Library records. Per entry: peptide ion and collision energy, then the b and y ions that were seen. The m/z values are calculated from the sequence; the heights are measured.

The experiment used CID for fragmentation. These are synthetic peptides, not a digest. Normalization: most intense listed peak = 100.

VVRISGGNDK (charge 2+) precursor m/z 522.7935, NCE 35
199.144 | 7% [b2]
262.140 | 13% [y2]
278.184 | 1% [b5++]
335.206 | 1% [b7++]
345.674 | 3% [y7++]
355.245 | 28% [b3]
376.183 | 6% [y3]
392.227 | 6% [b8++]
423.725 | 13% [y8++]
433.204 | 9% [y4]
449.741 | 6% [b9++]
468.329 | 17% [b4]
473.259 | 19% [y9++]
490.226 | 32% [y5]
555.361 | 22% [b5]
577.258 | 20% [y6]
612.383 | 13% [b6]
669.404 | 20% [b7]
690.342 | 25% [y7]
783.447 | 45% [b8]
846.443 | 13% [y8]
898.474 | 100% [b9]
945.511 | 1% [y9]

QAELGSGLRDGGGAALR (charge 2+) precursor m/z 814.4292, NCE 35
288.203 | 1% [y2]
329.146 | 3% [b3]
359.240 | 2% [y3]
430.277 | 2% [y4]
436.738 | 2% [y9++]
442.230 | 1% [b4]
487.299 | 2% [y5]
493.281 | 2% [y10++]
521.791 | 3% [y11++]
544.320 | 2% [y6]
565.307 | 3% [y12++]
593.818 | 4% [y13++]
599.794 | 1% [b13++]
601.342 | 100% [y7]
635.313 | 2% [b14++]
643.305 | 2% [b7]
650.360 | 75% [y14++]
670.831 | 1% [b15++]
714.881 | 11% [y15++]
716.369 | 14% [y8]
727.373 | 2% [b16++]
750.400 | 8% [y16++]
756.389 | 2% [b8]
912.490 | 6% [b9]
1027.517 | 70% [b10]
1042.575 | 2% [y11]
1084.538 | 1% [b11]
1141.560 | 2% [b12]
1198.581 | 1% [b13]
1269.618 | 3% [b14]
1340.655 | 3% [b15]
1453.739 | 12% [b16]

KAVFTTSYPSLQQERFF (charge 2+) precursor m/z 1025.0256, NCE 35
446.276 | 3% [b4]
469.256 | 4% [y3]
547.324 | 3% [b5]
598.298 | 3% [y4]
648.372 | 3% [b6]
726.357 | 6% [y5]
735.404 | 5% [b7]
854.416 | 10% [y6]
868.952 | 8% [b15++]
898.467 | 28% [b8]
942.486 | 7% [b16++]
967.500 | 4% [y7]
995.520 | 2% [b9]
1054.532 | 5% [y8]
1151.584 | 100% [y9]
1195.636 | 4% [b11]
1314.648 | 24% [y10]
1323.694 | 3% [b12]
1401.680 | 20% [y11]
1451.753 | 2% [b13]
1502.727 | 15% [y12]
1580.796 | 2% [b14]
1603.775 | 12% [y13]
1750.844 | 9% [y14]
1849.912 | 2% [y15]
1920.949 | 1% [y16]

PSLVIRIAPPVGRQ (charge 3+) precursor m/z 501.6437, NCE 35
185.092 | 8% [b2]
278.664 | 7% [y5++]
298.176 | 6% [b3]
327.190 | 81% [y6++]
333.719 | 13% [b6++]
360.199 | 4% [y3]
362.709 | 1% [y7++]
390.261 | 10% [b7++]
397.245 | 5% [b4]
425.779 | 43% [b8++]
459.267 | 7% [y4]
474.305 | 18% [b9++]
522.832 | 2% [b10++]
553.843 | 32% [y10++]
556.320 | 37% [y5]
572.366 | 1% [b11++]
603.378 | 70% [y11++]
653.373 | 59% [y6]
659.919 | 61% [y12++]
666.430 | 6% [b6]
678.927 | 33% [b13++]
703.436 | 100% [y13++]
724.410 | 3% [y7]
779.514 | 3% [b7]
837.494 | 2% [y8]
850.551 | 33% [b8]

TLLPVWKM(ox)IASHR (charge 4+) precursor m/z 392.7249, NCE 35
215.139 | 6% [b2]
365.687 | 3% [y6++]
399.210 | 3% [y3]
414.225 | 19% [y10+++]
451.920 | 100% [y11+++]
489.615 | 5% [y12+++]
522.774 | 2% [y8++]
549.823 | 1% [b9++]
572.308 | 1% [y9++]
620.835 | 6% [y10++]

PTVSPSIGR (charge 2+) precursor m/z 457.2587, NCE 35
199.108 | 28% [b2]
232.140 | 2% [y2]
265.158 | 3% [y5++]
298.176 | 9% [b3]
308.674 | 1% [y6++]
385.208 | 25% [b4]
432.257 | 3% [y4]
529.309 | 70% [y5]
616.341 | 85% [y6]
715.410 | 100% [y7]
816.457 | 21% [y8]